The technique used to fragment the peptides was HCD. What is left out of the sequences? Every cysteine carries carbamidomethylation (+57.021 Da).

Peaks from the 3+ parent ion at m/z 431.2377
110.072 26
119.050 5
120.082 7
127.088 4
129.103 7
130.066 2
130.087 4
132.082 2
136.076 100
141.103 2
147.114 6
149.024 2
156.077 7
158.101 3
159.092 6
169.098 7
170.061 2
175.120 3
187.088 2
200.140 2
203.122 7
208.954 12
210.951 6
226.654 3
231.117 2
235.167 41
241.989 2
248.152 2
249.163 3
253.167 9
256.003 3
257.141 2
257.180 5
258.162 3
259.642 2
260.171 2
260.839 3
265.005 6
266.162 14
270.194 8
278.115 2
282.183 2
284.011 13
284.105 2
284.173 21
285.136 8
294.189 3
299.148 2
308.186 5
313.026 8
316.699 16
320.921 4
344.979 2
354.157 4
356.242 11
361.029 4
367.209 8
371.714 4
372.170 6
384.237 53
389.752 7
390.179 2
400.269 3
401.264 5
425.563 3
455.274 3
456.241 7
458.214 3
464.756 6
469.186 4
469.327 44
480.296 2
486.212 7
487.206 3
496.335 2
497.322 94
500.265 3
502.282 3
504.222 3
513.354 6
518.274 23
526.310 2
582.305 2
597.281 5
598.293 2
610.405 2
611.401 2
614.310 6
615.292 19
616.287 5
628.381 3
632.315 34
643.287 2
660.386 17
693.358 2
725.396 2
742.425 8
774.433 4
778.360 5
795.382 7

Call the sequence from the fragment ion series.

Precursor (3+) at m/z 431.2377: neutral mass 1290.691 Da.

The y series is read from the C-terminus and starts from water plus a proton (19.018):
y1 147.114: +128.096 = K
y2 284.173: +137.059 = H
y4 518.274: +234.101 = a gap that could be A + Y, or F + S, or H + P
y5 632.315: +114.041 = N
y6 795.382: +163.067 = Y
Whole peptide (MH+) minus the last y ion: 496.32 = a gap of unknown composition

For the b series, read from the N-terminus and start from a proton (1.007):
b2 270.194: +269.187 = a gap that could be L/I + R
b3 384.237: +114.043 = N
b4 497.322: +113.085 = L/I
b5 660.386: +163.064 = Y
b6 774.433: +114.047 = N

What the steps support is {269.187}NLYN{234.101}HK; they leave the rest open. Each L may be isoleucine.

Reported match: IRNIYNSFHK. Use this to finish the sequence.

269.187 Da is IR, whose residues add up to 269.185.
234.101 Da is SF, whose residues add up to 234.100.
Total: 1290.683 Da calculated, 1290.691 Da from the precursor.

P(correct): 99%
Ion assignments: Y immonium = 136.076 | b4+ = 497.322 | b3+ = 384.237 | a4+ = 469.327 | y5+ = 632.315 | H immonium = 110.072 | y4+ = 518.274 | y2+ = 284.173 | y5-NH3+ = 615.292 | b5+ = 660.386 | y2-H2O+ = 266.162 | a3+ = 356.242 | b2-NH3+ = 253.167 | int FH = 285.136 | b3-NH3+ = 367.209 | b2+ = 270.194 | F immonium = 120.082 | y6+ = 795.382 | y1-H2O+ = 129.103 | int NSFH = 486.212 | int SFH = 372.170 | y1+ = 147.114 | y5-H2O+ = 614.310 | y6-NH3+ = 778.360 | b2-NH3++ = 127.088 | b6+ = 774.433 | int SFH-H2O = 354.157 | y1-NH3+ = 130.087 | b4++ = 249.163 | p-NH3+++ = 425.563 | y4-H2O+ = 500.265 | b4-NH3+ = 480.296 | int YN = 278.115 | y4++ = 259.642 | int FH-CO = 257.141